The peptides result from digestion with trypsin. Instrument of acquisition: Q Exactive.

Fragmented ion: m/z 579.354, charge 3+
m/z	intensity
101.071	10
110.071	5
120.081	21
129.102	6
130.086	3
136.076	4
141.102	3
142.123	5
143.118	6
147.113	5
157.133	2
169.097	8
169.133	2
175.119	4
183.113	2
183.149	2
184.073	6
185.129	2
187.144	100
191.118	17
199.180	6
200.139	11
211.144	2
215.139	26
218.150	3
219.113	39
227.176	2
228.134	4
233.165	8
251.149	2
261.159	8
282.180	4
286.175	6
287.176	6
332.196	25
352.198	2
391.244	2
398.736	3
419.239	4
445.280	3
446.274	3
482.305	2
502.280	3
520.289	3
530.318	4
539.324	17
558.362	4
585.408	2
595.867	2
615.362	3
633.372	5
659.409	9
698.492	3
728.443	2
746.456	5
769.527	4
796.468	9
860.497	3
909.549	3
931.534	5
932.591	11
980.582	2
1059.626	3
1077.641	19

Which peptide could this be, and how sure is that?
TIAFLLPALHTLLNAK [0.99]

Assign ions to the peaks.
[(110.071, "immonium H"), (120.081, "immonium F"), (129.102, "y1-H2O"), (130.086, "y1-NH3"), (141.102, "internal PA-CO"), (147.113, "y1"), (157.133, "internal IA-CO"), (169.097, "internal PA"), (183.149, "internal LP-CO"), (185.129, "internal IA"), (187.144, "a2"), (191.118, "internal AF-CO"), (199.180, "internal LL-CO"), (200.139, "y2-H2O"), (211.144, "internal LP"), (215.139, "b2"), (218.150, "y2"), (219.113, "internal AF"), (227.176, "internal LL"), (228.134, "internal LN"), (233.165, "internal FL-CO"), (251.149, "internal LH"), (261.159, "internal FL"), (282.180, "internal LPA"), (286.175, "b3"), (332.196, "y3"), (352.198, "internal LHT"), (398.736, "y7++"), (419.239, "internal PALH"), (445.280, "y4"), (446.274, "y8-H2O++"), (520.289, "internal PALHT"), (530.318, "b10-H2O++"), (539.324, "b10++"), (558.362, "y5"), (595.867, "y11++"), (633.372, "internal PALHTL"), (659.409, "b6"), (796.468, "y7"), (909.549, "y8"), (980.582, "y9"), (1059.626, "b10-H2O"), (1077.641, "b10")]

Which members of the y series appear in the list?
y1, y2, y3, y4, y5, y7, y8, y9 and y11.

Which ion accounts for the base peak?
The m/z 187.144 peak is a2, meaning the first 2 residues (TI), charge 1+, minus CO.